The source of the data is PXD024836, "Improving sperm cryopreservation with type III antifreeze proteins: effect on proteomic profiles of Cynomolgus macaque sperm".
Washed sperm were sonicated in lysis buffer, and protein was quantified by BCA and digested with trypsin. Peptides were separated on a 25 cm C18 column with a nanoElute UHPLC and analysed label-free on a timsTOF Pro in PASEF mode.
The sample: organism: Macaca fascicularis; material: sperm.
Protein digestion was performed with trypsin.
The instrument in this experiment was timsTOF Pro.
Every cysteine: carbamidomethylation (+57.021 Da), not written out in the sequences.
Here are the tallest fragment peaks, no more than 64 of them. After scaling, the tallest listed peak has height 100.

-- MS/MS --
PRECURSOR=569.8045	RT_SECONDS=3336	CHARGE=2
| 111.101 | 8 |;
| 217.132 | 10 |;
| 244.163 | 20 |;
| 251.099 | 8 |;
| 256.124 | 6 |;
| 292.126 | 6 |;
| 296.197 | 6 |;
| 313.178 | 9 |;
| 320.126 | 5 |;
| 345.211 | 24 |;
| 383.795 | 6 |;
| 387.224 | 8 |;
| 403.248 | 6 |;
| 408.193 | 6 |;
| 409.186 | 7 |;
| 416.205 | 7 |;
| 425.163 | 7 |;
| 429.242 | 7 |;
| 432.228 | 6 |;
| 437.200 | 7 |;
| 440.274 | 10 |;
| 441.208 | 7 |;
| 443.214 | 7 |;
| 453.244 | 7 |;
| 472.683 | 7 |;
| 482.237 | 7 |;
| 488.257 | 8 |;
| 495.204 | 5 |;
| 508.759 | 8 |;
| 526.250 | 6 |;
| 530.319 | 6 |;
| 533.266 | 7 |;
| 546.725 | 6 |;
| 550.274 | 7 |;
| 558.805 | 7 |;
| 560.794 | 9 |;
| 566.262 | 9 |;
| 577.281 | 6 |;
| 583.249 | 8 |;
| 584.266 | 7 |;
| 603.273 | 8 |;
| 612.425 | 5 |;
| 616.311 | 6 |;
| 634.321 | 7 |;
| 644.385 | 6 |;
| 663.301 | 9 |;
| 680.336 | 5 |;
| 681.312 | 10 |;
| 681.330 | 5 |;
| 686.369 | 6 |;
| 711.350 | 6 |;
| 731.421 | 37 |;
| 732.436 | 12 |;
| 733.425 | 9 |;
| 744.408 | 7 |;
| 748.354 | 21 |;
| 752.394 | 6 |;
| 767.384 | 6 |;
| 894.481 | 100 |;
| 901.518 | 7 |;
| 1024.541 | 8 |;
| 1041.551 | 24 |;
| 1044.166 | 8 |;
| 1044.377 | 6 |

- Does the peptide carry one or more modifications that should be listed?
  No, there is none to report.

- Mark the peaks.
  y2 (244.163), y3 (345.211), y6 (644.385), y7 (731.421), y8 (894.481), y9 (1041.551), b3 (408.193), b6 (681.330), y4-H2O (440.274), y9-NH3 (1024.541), b6-H2O (663.301), a2 (217.132), precursor-H2O^2+ (560.794), int(YSSV) (437.200)

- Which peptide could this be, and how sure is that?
  PFYSSVLTPK
Match confidence: secure

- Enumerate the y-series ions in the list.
  y2, y3, y6, y7, y8 and y9.

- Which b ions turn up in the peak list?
  b3 and b6.